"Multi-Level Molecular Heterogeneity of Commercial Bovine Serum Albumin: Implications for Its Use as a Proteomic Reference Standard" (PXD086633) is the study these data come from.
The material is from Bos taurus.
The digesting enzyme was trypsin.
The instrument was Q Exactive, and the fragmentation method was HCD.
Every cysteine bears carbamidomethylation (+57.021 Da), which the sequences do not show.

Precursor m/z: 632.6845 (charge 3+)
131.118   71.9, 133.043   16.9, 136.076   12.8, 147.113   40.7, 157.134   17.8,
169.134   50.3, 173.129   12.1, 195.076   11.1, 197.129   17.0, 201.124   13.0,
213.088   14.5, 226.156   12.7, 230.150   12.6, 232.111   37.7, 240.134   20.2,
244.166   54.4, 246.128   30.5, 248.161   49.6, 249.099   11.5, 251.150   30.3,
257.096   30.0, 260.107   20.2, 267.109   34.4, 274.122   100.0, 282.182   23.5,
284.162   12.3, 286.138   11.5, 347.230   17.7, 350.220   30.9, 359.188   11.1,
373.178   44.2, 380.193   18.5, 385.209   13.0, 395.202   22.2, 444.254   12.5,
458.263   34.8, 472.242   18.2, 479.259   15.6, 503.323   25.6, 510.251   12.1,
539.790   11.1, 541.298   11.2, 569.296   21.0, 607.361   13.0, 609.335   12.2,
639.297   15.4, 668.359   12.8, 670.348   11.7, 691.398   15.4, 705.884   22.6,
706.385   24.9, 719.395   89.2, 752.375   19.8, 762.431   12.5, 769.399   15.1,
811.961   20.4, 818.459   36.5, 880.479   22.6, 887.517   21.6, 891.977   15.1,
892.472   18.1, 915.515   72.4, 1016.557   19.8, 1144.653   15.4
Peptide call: LCVLHEKTPVSEK(+27.99)VTK (confidence 90%)
PTMs: formylation on K13
Molecular formula: C83H142N22O26S
Theoretical neutral mass: 1895.0186 Da
Precursor error: +6.9 ppm
Bonds covered: 13 of 15
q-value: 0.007
From protein: Albumin (ALB, P02769)
Position in protein: 483-498
Residues the ladder does not order: H5-E6, S11-E12
Ion assignments: {"274.122": "b2", "719.395": "y6", "915.515": "y8", "169.134": "internal PV-CO", "248.161": "y2", "147.113": "y1", "232.111": "internal CV-CO", "818.459": "y7", "458.263": "y8^2+", "267.109": "internal HE", "350.220": "internal VLH", "246.128": "a2", "251.150": "internal LH", "503.323": "y4", "706.385": "y12^2+ M+1", "705.884": "y12^2+", "880.479": "b7", "395.202": "internal HEK", "569.296": "internal PVSEK(+27.99)", "811.961": "y14^2+", "260.107": "internal CV", "752.375": "b6", "1016.557": "y9", "380.193": "internal LHE", "472.242": "internal VSEK(+27.99)", "892.472": "y15^2+ M+1", "347.230": "y3", "197.129": "internal PV", "133.043": "imm C(cam)", "479.259": "internal VLHE", "1144.653": "y10", "891.977": "y15^2+", "201.124": "internal VT", "385.209": "internal EK(+27.99)V", "668.359": "internal PVSEK(+27.99)V", "230.150": "y2-H2O", "762.431": "y13^2+", "284.162": "internal PVS", "173.129": "internal VT-CO", "510.251": "internal CVLH", "249.099": "internal HE-H2O", "286.138": "internal EK(+27.99)", "539.790": "b9^2+"}